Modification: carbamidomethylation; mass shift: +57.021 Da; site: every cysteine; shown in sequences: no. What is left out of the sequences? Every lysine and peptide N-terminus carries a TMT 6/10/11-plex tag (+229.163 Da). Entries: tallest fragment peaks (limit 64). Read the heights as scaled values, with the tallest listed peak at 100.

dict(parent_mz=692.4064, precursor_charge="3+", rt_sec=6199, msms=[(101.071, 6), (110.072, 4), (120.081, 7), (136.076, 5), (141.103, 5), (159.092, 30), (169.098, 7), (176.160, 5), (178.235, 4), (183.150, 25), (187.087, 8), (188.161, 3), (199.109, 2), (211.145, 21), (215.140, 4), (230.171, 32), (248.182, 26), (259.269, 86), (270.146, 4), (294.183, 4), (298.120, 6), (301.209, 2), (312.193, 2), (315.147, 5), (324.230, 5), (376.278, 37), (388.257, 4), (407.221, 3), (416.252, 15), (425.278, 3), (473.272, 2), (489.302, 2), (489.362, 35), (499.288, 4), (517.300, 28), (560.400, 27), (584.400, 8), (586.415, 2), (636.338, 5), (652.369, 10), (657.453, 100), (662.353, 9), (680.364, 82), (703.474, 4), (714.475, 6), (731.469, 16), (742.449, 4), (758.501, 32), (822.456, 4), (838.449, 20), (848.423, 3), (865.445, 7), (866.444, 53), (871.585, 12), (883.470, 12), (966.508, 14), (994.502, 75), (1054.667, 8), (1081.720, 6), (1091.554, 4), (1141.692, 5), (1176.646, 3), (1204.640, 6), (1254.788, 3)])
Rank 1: WTYWQPLITPALK
Conf.: 0.99
Mods: only the fixed ones | Chemical formula: C97[13C]8H157N19[15N]2O22 | Theoretical neutral mass: 2074.2021 Da | Error: -2.3 ppm | Matched intensity: 75% | Backbone bonds with an ion: 12 of 12 | From protein: Uncharacterized protein YjcH (yjcH, O31630) | Location: 225-237 | Protein's organism: Bacillus subtilis | Observed mass: 2074.197 Da | Residues whose order the peaks leave open: none
Ion assignments: 101.071 is imm. Q; 136.076 is imm. Y; 141.103 is PA-CO internal; 159.092 is imm. W; 169.098 is PA internal; 183.150 is PL-CO internal; 199.109 is TP internal; 211.145 is PL internal; 215.140 is IT internal; 230.171 is whole tag; 270.146 is TPA internal; 294.183 is ITP-H2O internal; 312.193 is ITP internal; 315.147 is WQ internal; 324.230 is PLI internal; 376.278 is y1; 388.257 is a1; 416.252 is b1; 425.278 is PLIT internal; 489.302 is a2; 489.362 is y2; 499.288 is b2-H2O; 517.300 is b2; 560.400 is y3; 652.369 is a3; 657.453 is y4; 662.353 is b3-H2O; 680.364 is b3; 758.501 is y5; 838.449 is a4; 866.444 is b4; 871.585 is y6; 966.508 is a5; 994.502 is b5; 1081.720 is y8; 1091.554 is b6; 1176.646 is a7; 1204.640 is b7

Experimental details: In terms of species, the sample is from Bacillus subtilis PY79. Experimental condition: strain: PY79; material: mature spores; extract: high pH reversed-phase peptide fraction; fraction: 8. Peptides were produced with trypsin as the protease. Acquisition instrument: Orbitrap Fusion.